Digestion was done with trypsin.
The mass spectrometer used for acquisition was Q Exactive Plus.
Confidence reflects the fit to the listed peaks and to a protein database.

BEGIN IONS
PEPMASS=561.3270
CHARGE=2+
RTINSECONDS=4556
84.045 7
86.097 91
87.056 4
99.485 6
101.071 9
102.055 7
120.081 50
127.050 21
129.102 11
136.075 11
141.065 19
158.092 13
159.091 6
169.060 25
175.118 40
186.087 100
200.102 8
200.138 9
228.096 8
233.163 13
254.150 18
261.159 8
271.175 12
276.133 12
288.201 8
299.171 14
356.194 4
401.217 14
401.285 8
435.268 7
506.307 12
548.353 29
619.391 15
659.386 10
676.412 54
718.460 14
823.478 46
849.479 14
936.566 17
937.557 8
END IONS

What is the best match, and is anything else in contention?
ANLFQFLLR 0.99

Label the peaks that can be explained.
84.045 imm. Q-NH3, 86.097 imm. L/I, 87.056 imm. N, 101.071 imm. Q, 120.081 imm. F, 158.092 a2, 169.060 b2-NH3, 175.118 y1, 186.087 b2, 233.163 int. LF-CO, 261.159 int. LF, 271.175 a3, 276.133 int. FQ, 288.201 y2, 299.171 b3, 401.285 y3, 548.353 y4, 659.386 y5-NH3, 676.412 y5, 823.478 y6, 936.566 y7

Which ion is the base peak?
The ion b2 gives the peak at m/z 186.087; it corresponds to the first 2 residues (AN), charge 1+.

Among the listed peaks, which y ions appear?
y1, y2, y3, y4, y5, y6 and y7.